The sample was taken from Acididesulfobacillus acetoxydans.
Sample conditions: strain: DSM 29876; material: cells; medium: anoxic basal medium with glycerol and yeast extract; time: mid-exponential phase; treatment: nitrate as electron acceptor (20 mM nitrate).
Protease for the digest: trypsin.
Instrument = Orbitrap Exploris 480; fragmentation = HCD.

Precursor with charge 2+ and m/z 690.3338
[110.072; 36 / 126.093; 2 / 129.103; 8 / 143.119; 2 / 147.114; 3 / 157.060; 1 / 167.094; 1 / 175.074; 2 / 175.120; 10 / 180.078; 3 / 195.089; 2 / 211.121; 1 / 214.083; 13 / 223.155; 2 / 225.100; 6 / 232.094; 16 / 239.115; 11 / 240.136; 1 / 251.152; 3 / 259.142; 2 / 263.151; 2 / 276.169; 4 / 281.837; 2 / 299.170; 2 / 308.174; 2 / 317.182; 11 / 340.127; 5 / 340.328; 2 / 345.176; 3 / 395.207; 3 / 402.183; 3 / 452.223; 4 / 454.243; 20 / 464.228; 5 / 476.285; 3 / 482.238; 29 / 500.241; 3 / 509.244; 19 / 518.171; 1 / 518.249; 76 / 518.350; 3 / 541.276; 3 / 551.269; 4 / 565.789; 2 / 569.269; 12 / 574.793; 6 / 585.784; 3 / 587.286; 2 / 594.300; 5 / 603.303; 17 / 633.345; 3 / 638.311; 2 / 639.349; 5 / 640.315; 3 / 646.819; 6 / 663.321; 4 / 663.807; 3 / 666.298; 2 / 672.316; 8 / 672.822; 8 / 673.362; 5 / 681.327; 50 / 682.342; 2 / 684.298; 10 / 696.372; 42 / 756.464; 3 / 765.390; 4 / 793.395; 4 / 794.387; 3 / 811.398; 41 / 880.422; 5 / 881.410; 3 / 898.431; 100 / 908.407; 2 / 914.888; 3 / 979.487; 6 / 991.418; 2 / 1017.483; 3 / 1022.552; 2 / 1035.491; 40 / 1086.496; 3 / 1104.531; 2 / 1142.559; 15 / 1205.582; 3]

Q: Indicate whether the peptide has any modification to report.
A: Yes - deamidation on N7.

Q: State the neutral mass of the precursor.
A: The value is 1378.653 Da, the product of (m/z − 1.00728) and 2.

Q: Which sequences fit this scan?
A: SSGLHSN(+0.98)GYSLTR
Posterior probability: 0.99

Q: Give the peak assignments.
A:
* 110.072 = immonium H
* 157.060 = b_2-H2O
* 175.074 = b_2
* 175.120 = y_1
* 214.083 = b_3-H2O
* 223.155 = int(LH-CO)
* 225.100 = int(HS)
* 232.094 = b_3
* 251.152 = int(LH)
* 259.142 = y_2-NH3
* 276.169 = y_2
* 308.174 = int(GLH)
* 317.182 = a_4
* 340.127 = int(HSN(+0.98))
* 345.176 = b_4
* 395.207 = int(SGLH)
* 454.243 = a_5
* 464.228 = b_5-H2O
* 476.285 = y_4
* 482.238 = b_5
* 509.244 = y_9-H2O++
* 518.249 = y_9++
* 541.276 = a_6
* 565.789 = y_10-H2O++
* 569.269 = b_6
* 574.793 = y_10++
* 594.300 = y_11-H2O++
* 603.303 = y_11++
* 638.311 = y_12-NH3++
* 639.349 = y_5
* 646.819 = y_12++
* 681.327 = p-H2O++
* 684.298 = b_7
* 696.372 = y_6
* 793.395 = y_7-H2O
* 811.398 = y_7
* 880.422 = y_8-H2O
* 881.410 = y_8-NH3
* 898.431 = y_8
* 991.418 = b_10
* 1017.483 = y_9-H2O
* 1035.491 = y_9
* 1086.496 = b_11-H2O

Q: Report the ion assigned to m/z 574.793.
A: That peak, m/z 574.793, is y_10++: the last 10 residues (LHSNGYSLTR), charge 2+.

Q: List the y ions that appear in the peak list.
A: y1, y2, y4, y5, y6, y7, y8, y9, y10, y11 and y12.

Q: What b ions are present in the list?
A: b2, b3, b4, b5, b6, b7 and b10.